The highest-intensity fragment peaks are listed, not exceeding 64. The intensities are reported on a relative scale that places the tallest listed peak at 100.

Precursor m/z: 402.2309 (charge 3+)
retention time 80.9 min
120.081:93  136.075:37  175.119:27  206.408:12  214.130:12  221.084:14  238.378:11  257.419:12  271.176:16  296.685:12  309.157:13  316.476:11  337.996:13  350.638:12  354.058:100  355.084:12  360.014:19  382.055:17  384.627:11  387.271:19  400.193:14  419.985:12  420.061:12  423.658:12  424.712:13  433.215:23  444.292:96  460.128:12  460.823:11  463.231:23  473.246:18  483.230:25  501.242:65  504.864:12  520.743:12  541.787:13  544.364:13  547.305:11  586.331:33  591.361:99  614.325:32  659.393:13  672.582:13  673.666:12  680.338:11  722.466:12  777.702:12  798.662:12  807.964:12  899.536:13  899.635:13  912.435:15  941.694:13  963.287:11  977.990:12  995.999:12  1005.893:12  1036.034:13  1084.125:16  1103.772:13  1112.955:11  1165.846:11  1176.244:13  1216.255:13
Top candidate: QRDTIFGVLR
P(correct): 0.99
Modifications: none
Theoretical neutral mass: 1203.6724 Da
Mass error: -1.3 ppm
Explained intensity: 41%
Protein: Alanine--tRNA ligase (CHLRE_02g143200v5, A0A2K3E3Y9)
Protein's organism: Chlamydomonas reinhardtii
Fragment assignments: 175.12: y1 +R, 387.27: y3 +VL, 444.29: y4 +G, 591.36: y5 +F, 400.19: b3 +QRD, 501.24: b4 +T, 614.33: b5 +I, 271.18: y2-17, 483.23: b4-18, 473.25: a4, 586.33: a5, 120.08: immonium F

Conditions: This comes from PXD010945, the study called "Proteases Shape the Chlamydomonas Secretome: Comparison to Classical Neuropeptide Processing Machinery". The origin of the sample is Chlamydomonas reinhardtii. The sample: material: soluble secretome of mating gametes; extract: SDS-PAGE gel slice, tryptic digest. Proteolysis: trypsin. The spectra were recorded on Orbitrap Fusion.